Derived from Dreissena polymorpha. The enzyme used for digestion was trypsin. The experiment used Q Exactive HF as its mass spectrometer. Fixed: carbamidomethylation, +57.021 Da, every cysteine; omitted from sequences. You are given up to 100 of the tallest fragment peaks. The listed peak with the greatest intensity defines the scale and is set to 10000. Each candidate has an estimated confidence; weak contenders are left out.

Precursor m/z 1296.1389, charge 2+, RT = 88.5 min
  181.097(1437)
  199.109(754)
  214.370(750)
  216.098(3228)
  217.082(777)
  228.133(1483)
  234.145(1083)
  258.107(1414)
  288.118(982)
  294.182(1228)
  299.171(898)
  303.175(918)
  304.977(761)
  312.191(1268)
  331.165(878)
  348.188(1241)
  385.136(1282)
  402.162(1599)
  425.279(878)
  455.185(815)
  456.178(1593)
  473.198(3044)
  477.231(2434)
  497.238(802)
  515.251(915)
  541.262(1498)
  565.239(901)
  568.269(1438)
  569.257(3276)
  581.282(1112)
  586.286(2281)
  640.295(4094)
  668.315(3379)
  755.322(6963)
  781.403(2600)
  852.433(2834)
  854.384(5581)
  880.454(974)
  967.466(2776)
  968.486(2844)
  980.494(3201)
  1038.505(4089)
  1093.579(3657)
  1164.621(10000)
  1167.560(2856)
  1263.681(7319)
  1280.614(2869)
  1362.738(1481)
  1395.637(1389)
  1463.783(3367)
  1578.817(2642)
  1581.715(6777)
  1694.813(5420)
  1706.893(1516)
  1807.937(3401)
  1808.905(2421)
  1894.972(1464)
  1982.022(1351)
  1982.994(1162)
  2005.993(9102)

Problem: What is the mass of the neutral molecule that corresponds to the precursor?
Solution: The value is 2590.263 Da, the product of (m/z − 1.00728) and 2.

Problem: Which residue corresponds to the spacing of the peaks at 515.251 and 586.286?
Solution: Between the peaks lies a gap of 71.035, matching alanine (A), for which the residue mass is 71.037.

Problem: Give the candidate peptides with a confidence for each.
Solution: LNTDAAPTILGEDLEALVDYENSK
Chance of being right: 99%

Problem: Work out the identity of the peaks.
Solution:
y18 2005.99
y6 755.32
y14 1581.72
y7 854.38
y15 1694.81
y5 640.30
y9 1038.51
b6-NH3 569.26
int NT 216.10
y11 1280.61
y10 1167.56
y8 967.47
y4 477.23
b6 586.29
int NTDA 402.16
b2 228.13
b6-H2O 568.27
int PT-H2O 181.10
int DAA 258.11
y12 1395.64
int PTI 312.19
y3 348.19
int PTI-H2O 294.18
y2 234.15
int TDA 288.12
b9-NH3 880.45
b5 515.25
y3-NH3 331.17
b5-H2O 497.24
int TD 217.08
int PT 199.11

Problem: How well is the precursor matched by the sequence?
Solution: The deviation from the calculated m/z of 1296.1398 is -0.7 ppm.